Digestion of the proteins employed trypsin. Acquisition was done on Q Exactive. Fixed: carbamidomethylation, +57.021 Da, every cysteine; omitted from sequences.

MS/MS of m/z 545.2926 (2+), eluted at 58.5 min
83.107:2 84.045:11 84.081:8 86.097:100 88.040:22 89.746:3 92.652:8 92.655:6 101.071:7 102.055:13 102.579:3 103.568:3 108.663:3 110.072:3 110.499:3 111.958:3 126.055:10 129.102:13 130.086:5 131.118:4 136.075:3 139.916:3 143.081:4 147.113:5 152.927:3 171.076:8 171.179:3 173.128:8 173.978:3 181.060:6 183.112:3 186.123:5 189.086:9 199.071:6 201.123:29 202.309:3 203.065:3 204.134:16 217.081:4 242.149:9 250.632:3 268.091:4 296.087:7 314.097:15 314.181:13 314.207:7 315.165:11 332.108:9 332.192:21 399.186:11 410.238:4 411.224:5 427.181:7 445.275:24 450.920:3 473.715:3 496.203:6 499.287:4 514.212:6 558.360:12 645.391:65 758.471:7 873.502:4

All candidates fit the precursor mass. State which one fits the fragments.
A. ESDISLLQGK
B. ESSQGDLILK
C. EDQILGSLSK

ESDISLLQGK, choice A. How many b and y ions match? 10 for A, 3 for B and 1 for C.

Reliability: very strong
What each peak is:
imm. E-H2O 84.045
imm. K-NH3 84.081
imm. L/I 86.097
imm. D 88.040
imm. Q 101.071
a1 102.055
y1-H2O 129.102
y1-NH3 130.086
y1 147.113
int. IS-CO 173.128
int. IS-H2O 183.112
y2-H2O 186.123
a2 189.086
b2-H2O 199.071
int. IS 201.123
int. SD 203.065
y2 204.134
b2 217.081
int. LQ 242.149
b3-H2O 314.097
y3-H2O 314.181
int. ISL 314.207
y3-NH3 315.165
b3 332.108
y3 332.192
b4-H2O 427.181
y4 445.275
b5-H2O 514.212
y5 558.360
y6 645.391
y7 758.471
y8 873.502